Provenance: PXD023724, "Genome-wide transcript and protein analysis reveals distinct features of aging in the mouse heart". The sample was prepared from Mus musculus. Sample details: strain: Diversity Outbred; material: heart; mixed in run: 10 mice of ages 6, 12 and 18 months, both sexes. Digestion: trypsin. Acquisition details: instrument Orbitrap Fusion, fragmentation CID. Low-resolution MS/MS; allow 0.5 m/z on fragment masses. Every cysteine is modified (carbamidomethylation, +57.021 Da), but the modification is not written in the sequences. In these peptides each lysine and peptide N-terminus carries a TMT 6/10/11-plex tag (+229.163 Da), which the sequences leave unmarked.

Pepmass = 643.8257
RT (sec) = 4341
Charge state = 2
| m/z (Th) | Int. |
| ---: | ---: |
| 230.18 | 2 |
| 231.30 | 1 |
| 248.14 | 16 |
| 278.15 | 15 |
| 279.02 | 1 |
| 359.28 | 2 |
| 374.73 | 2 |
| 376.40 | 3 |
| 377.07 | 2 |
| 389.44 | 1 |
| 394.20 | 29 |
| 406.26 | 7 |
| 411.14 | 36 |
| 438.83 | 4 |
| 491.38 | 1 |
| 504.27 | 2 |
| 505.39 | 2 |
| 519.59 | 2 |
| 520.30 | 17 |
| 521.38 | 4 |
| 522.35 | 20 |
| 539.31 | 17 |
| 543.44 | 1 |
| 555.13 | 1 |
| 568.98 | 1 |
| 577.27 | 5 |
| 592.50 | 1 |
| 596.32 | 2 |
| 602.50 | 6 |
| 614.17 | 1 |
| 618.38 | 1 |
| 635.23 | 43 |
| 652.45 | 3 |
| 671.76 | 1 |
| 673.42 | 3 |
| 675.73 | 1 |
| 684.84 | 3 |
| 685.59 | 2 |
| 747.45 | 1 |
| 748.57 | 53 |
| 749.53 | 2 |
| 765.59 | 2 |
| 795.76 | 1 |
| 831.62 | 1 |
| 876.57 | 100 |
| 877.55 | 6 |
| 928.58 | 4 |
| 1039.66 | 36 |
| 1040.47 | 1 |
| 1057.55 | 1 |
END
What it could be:
  EYLLQYND [0.99]
Mods: only the fixed ones | Calculated mass: 1285.6393 Da | Bond coverage: 6 of 7 | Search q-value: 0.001 | Protein's organism: Mus musculus | Neutral mass: 1285.637 Da | Specificity: one end was not made by the enzyme | Stretches of unproven order: N7-D8
Marked peaks: 230.18 y_2-H2O+, 248.14 y_2+, 359.28 b_1+, 394.20 y_3-NH3+, 411.14 y_3+, 522.35 b_2+, 539.31 y_4+, 635.23 precursor-H2O++, 652.45 y_5+, 748.57 b_4+, 749.53 b_4+ isotope, 765.59 y_6+, 876.57 b_5+, 877.55 b_5+ isotope, 928.58 y_7+, 1039.66 b_6+, 1040.47 b_6+ isotope